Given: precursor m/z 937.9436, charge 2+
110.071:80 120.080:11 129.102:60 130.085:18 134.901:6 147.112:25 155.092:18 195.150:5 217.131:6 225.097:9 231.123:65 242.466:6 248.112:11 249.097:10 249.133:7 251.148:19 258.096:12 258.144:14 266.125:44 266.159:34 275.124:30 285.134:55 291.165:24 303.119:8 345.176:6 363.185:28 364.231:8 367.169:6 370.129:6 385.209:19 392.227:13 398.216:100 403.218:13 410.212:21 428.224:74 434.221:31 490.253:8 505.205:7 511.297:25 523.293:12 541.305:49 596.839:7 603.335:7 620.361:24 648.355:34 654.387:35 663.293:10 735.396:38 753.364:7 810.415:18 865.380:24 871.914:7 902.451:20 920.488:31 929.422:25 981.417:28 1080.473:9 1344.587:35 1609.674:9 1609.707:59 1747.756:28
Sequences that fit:
#1 KHHQTYVNGFNDASEK (99%)
Chemical formula: C81H119N25O27
Monoisotopic mass: 1873.8707 Da
Bond coverage: 9 of 15
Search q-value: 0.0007
Protein match: Superoxide dismutase (DASC09_019920, A0AAV5QJ74)
Stretches of unproven order: K1-H2, T5-Y6, N8-F10, N11-D12, S14-E15
Matched peaks: 110.071 = immonium H | 120.080 = immonium F | 129.102 = y1-H2O | 130.085 = y1-NH3 | 147.112 = y1 | 249.133 = b2-NH3 | 258.144 = y2-H2O | 266.159 = b2 | 345.176 = y3-H2O | 363.185 = y3 | 367.169 = int(HQT) | 385.209 = b3-H2O | 403.218 = b3 | 434.221 = y4 | 663.293 = y6 | 865.380 = y15-NH3^2+ | 929.422 = p-NH3^2+ | 981.417 = y9 | 1080.473 = y10 | 1344.587 = y12 | 1609.707 = y14

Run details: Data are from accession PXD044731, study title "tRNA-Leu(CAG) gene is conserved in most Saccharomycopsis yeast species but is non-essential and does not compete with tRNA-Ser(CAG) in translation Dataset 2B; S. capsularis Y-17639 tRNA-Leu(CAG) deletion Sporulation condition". The specimen is from Saccharomycopsis capsularis. Conditions of this sample: strain: NRRL Y-17639; genotype: tRNA-Leu(CAG) deletion; material: cells; treatment: sporulation condition; medium: YM agar; time: 24 days at 25 °C. For digestion, trypsin was used. Note that the instrument was Q Exactive. Fragment peaks have been charge-reduced to 1+ wherever their charge could be determined.